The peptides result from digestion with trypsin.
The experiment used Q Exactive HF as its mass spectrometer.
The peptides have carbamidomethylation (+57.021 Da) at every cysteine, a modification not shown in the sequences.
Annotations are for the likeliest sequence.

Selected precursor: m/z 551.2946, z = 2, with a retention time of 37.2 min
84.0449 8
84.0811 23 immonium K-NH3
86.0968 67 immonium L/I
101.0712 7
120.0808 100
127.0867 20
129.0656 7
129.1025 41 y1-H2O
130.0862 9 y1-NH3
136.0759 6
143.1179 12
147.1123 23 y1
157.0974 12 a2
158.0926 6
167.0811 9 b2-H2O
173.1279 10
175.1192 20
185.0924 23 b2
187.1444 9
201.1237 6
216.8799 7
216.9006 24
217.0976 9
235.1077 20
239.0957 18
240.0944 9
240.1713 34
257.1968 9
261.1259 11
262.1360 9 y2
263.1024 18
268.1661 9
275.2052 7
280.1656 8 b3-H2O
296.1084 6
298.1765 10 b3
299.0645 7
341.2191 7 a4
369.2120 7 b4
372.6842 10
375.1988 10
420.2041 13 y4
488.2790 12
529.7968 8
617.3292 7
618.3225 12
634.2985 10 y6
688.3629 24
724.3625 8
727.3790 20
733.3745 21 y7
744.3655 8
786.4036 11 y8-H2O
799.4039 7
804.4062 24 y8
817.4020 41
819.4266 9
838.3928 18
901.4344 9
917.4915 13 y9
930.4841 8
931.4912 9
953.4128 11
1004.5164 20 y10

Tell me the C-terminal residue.
Lysine [K].

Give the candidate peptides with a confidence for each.
PSIAVVDSADK, secure

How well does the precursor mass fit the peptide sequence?
Error in ppm: +3.0 (calculated m/z 551.2930).

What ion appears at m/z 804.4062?
The peak at m/z 804.4062 is the ion y8, which here means the last 8 residues (AVVDSADK), charge 1+.

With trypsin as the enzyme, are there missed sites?
The peptide contains none.

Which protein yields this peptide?
Uncharacterized protein (CAUS1442_LOCUS7987, A0A6T6FLZ2), residues 97 to 107.